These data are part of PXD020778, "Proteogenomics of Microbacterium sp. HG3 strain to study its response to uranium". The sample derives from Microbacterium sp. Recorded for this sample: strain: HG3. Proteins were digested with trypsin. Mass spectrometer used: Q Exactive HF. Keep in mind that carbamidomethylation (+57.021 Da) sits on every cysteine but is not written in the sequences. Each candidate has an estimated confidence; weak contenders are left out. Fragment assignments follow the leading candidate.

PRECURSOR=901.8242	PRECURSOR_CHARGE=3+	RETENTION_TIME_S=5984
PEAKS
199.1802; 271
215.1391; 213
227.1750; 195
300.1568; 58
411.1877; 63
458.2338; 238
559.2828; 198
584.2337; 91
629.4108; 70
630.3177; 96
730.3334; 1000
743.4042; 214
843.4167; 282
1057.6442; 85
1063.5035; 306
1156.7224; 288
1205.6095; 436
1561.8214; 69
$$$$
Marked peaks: {"730.3334": "y7", "843.4167": "y8", "1063.5035": "y10", "227.1750": "b2", "629.4108": "b5", "1057.6442": "b9", "1156.7224": "b10", "199.1802": "a2", "300.1568": "internal ELG"}
Peptide call: IIVFRPLFAVGGQELGYLPGDQGEK (0.90)
Monoisotopic mass: 2702.4432 Da
Explained intensity: 61%
Bonds covered: 7 of 24
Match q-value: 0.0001
Measured neutral mass: 2702.451 Da
Residues the ladder does not order: V3-R5, P6-A9, G11-L15, G16-Y17, P19-K25
Another precursor seems to contribute: EIADAVTDFVLATPEGR, 2+, precursor 902.46. Ions: y4 458.2338, y5 559.2828, y6 630.3177, y7 743.4042, y11 1205.6095